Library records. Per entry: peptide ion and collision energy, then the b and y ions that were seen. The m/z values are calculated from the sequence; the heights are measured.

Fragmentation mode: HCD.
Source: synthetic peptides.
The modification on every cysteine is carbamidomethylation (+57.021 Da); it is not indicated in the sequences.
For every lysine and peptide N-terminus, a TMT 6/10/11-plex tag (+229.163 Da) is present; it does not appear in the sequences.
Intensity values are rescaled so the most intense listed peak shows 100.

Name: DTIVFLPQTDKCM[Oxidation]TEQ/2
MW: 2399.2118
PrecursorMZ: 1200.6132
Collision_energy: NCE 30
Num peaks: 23
345.197 13 b1
446.245 13 b2
559.329 34 b3
658.397 52 b4
741.842 6 y10(2+)
805.466 61 b5
859.000 5 b11(2+)
918.550 100 b6
939.016 6 b12(2+)
1012.534 4 b13(2+)
1015.603 1 b7
1041.491 14 y6
1063.057 5 b14(2+)
1127.579 18 b15(2+)
1143.661 3 b8
1156.518 3 y7
1244.709 1 b9
1257.565 3 y8
1359.736 8 b10
1385.624 1 y9
1482.677 45 y10
1595.761 8 y11
1742.829 8 y12

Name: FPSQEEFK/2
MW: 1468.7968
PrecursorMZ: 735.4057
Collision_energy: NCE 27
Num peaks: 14
376.276 14 y1
377.239 100 b1
474.291 3 b2
523.344 17 y2
547.290 16 y7(2+)
561.323 3 b3
652.387 10 y3
689.382 4 b4
781.429 8 y4
818.425 5 b5
909.488 3 y5
947.467 8 b6
996.520 3 y6
1093.573 60 y7

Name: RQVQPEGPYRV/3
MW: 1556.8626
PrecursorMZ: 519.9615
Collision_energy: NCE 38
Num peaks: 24
118.086 4 y1
193.639 7 b1(2+)
257.669 18 b2(2+)
267.655 5 y4(2+)
274.187 2 y2
307.203 17 b3(2+)
371.232 72 b4(2+)
386.271 9 b1
409.214 18 y7(2+)
419.758 11 b5(2+)
437.251 3 y3
484.280 54 b6(2+)
512.790 100 b7(2+)
534.303 14 y4
561.317 17 b8(2+)
591.325 68 y5
613.398 13 b3
642.849 30 b9(2+)
720.367 19 y6
741.457 18 b4
817.420 87 y7
945.479 6 y8
1044.547 3 y9
1172.606 3 y10

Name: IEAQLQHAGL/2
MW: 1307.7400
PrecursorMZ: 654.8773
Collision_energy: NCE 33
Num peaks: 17
132.102 1 y1
189.123 1 y2
260.160 2 y3
343.254 5 b1
397.219 34 y4
472.297 6 b2
525.301 100 b7(2+)
543.334 7 b3
560.819 67 b8(2+)
589.330 35 b9(2+)
638.362 2 y6
671.393 37 b4
784.477 27 b5
837.458 2 y8
912.535 72 b6
966.500 1 y9
1049.594 1 b7

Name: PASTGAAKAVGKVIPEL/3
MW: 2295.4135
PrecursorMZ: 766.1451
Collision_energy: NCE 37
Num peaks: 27
132.102 3 y1
261.145 10 y2
358.197 100 y3
398.260 37 b2
471.281 13 y4
485.292 20 b3
571.850 50 b8(2+)
586.340 13 b4
607.369 50 b9(2+)
643.361 10 b5
656.903 33 b10(2+)
685.414 10 b11(2+)
714.398 13 b6
756.500 7 y10(2+)
792.018 3 y11(2+)
856.048 20 y13(2+)
864.043 33 b12(2+)
906.572 3 y14(2+)
913.577 33 b13(2+)
950.088 7 y15(2+)
970.119 23 b14(2+)
984.629 13 y7
985.606 10 y16(2+)
1083.698 7 y8
1142.693 3 b8
1154.735 7 y9
1312.799 3 b10

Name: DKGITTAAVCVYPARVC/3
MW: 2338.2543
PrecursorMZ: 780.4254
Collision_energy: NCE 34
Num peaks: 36
179.048 13 y1
278.117 2 y2
301.658 4 y5(2+)
345.197 22 b1
351.731 3 b2(2+)
380.242 11 b3(2+)
434.218 2 y3
436.784 17 b4(2+)
487.308 24 b5(2+)
505.255 4 y4
537.832 42 b6(2+)
573.350 85 b7(2+)
602.308 40 y5
608.869 100 b8(2+)
658.403 41 b9(2+)
738.418 22 b10(2+)
759.477 3 b3
765.371 33 y6
787.952 8 b11(2+)
864.440 17 y7
869.484 5 b12(2+)
872.561 4 b4
973.608 3 b5
998.039 4 y16(2+)
1024.470 31 y8
1074.656 3 b6
1123.539 13 y9
1145.693 4 b7
1194.576 9 y10
1216.730 6 b8
1265.613 5 y11
1315.799 3 b9
1366.661 4 y12
1467.708 3 y13
1475.829 2 b10
1637.814 1 y15

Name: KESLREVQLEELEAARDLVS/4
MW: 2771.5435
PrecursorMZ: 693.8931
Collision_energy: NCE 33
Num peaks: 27
106.050 10 y1
205.118 15 y2
294.218 5 b1(2+)
401.248 5 b6(3+)
476.957 25 b8(3+)
514.652 15 b9(3+)
557.666 75 b10(3+)
600.680 100 b11(3+)
638.375 40 b12(3+)
660.367 15 y6
681.389 30 b13(3+)
705.068 15 b14(3+)
714.932 20 b8(2+)
731.405 45 y7
771.474 10 b9(2+)
780.781 5 b16(3+)
819.123 60 b17(3+)
835.996 30 b10(2+)
856.818 65 b18(3+)
860.447 45 y8
889.841 25 b19(3+)
900.517 55 b11(2+)
957.059 10 b12(2+)
973.531 25 y9
1021.580 5 b13(2+)
1102.574 15 y10
1231.616 5 y11

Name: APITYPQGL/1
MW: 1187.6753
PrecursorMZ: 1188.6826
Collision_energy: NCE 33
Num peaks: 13
301.207 71 b1
317.182 4 y3
398.260 15 b2
414.235 62 y4
511.344 46 b3
577.298 12 y5
612.392 100 b4
678.346 1 y6
775.455 81 b5
872.508 2 b6
888.483 12 y8
1000.567 6 b7
1057.588 4 b8

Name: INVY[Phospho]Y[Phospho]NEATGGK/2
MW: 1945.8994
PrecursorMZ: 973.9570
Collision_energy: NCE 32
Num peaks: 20
343.254 100 b1
376.276 60 y1
433.297 29 y2
457.297 62 b2
490.319 55 y3
556.366 39 b3
591.366 48 y4
662.403 41 y5
791.446 12 y6
799.395 18 b4
905.489 15 y7
1042.425 6 b5
1148.519 16 y8
1156.468 12 b6
1285.510 20 b7
1356.548 9 b8
1391.548 14 y9
1490.617 11 y10
1571.638 8 b11
1604.660 16 y11

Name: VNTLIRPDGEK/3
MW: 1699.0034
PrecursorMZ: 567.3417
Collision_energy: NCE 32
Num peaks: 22
253.163 2 y2(2+)
329.239 5 b1
376.276 7 y1
387.713 10 y5(2+)
443.282 2 b2
463.803 29 b6(2+)
465.764 1 y6(2+)
505.318 2 y2
512.329 1 b7(2+)
522.306 1 y7(2+)
544.329 10 b3
562.340 58 y3
569.843 100 b8(2+)
578.848 2 y8(2+)
598.353 2 b9(2+)
629.372 3 y9(2+)
657.413 14 b4
662.875 5 b10(2+)
677.367 4 y4
686.393 17 y10(2+)
770.497 6 b5
774.419 31 y5

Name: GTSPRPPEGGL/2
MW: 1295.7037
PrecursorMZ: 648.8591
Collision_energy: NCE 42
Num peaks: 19
132.102 9 y1
189.123 7 y2
246.145 2 y3
287.192 13 b1
364.716 13 b5(2+)
375.187 2 y4
388.239 17 b2
413.243 3 b6(2+)
461.769 1 b7(2+)
472.240 26 y5
475.271 55 b3
526.290 13 b8(2+)
554.801 3 b9(2+)
569.293 100 y6
583.312 4 b10(2+)
728.425 4 b5
822.447 12 y8
909.479 6 y9
1010.527 6 y10

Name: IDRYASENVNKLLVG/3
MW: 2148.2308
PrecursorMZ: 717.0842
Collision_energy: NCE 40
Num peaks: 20
175.108 26 y2
307.695 43 b3(2+)
343.254 29 b1
458.281 73 b2
468.261 18 b6(2+)
532.782 78 b7(2+)
589.804 100 b8(2+)
614.382 10 b3
639.338 33 b9(2+)
696.359 75 b10(2+)
758.534 16 y5
846.486 26 y13(2+)
872.577 31 y6
874.988 39 b11(2+)
931.530 14 b12(2+)
971.645 8 y7
988.073 6 b13(2+)
1064.557 18 b7
1178.600 33 b8
1391.712 31 b10

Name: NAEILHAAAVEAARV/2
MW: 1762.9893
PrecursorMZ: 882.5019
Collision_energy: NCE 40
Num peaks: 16
344.213 38 b1
415.250 21 b2
416.262 24 y4
489.782 39 b7(2+)
525.301 37 b8(2+)
544.293 100 b3
545.304 13 y5
560.819 33 b9(2+)
657.377 49 b4
770.461 56 b5
786.447 13 y8
857.484 32 y9
994.543 27 y10
1107.627 16 y11
1220.711 24 y12
1420.791 18 y14

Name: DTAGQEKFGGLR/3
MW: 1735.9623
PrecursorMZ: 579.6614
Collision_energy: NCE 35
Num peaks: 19
175.119 100 y1
345.197 50 b1
402.246 11 y4
446.245 17 b2
453.790 39 y6(2+)
517.282 28 b3
518.311 6 y7(2+)
549.314 11 y5
574.303 44 b4
582.340 6 y8(2+)
594.835 56 b7(2+)
610.851 17 y9(2+)
646.370 22 y10(2+)
668.369 22 b8(2+)
696.880 94 b9(2+)
702.362 17 b5
725.391 67 b10(2+)
781.933 56 b11(2+)
831.405 11 b6